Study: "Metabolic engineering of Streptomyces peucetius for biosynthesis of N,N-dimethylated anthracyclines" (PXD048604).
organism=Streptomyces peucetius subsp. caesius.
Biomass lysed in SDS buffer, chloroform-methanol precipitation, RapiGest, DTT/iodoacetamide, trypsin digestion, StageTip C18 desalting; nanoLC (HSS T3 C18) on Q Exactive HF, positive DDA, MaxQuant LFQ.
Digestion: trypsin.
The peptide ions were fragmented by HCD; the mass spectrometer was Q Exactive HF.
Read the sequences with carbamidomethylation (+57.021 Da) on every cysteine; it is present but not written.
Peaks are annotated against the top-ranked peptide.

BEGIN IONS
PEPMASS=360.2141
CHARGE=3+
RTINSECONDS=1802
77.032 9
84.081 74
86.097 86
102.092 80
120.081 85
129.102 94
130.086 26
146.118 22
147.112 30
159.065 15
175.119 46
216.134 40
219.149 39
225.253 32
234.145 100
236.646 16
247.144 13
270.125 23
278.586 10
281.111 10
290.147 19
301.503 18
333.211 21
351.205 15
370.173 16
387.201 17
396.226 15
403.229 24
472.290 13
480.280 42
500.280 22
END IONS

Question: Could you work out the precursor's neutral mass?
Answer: 1077.620 Da, obtained as 3 × (m/z − 1.00728).

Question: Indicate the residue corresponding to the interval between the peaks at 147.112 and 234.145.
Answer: Gap 87.033: serine (S), residue mass 87.032.

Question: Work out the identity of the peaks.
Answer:
mz,ion
147.112,y_1 +K
234.145,y_2 +S
333.211,y_3 +V
480.280,y_4 +F
216.134,b_2 +SK
387.201,b_4 +GN
500.280,b_5 +L
129.102,y_1-H2O
130.086,y_1-NH3
370.173,b_4-NH3
472.290,a_5
219.149,int VF-CO
247.144,int VF
84.081,Imm-K-NH3
86.097,Imm-L/I
120.081,Imm-F

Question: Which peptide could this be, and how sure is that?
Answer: {"SKGNLVFVSK": 0.99}

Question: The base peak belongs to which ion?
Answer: Ion: y_2. m/z: 234.145. Corresponds to the last 2 residues (SK), charge 1+.

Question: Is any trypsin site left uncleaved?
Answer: 1 left uncut: after K2.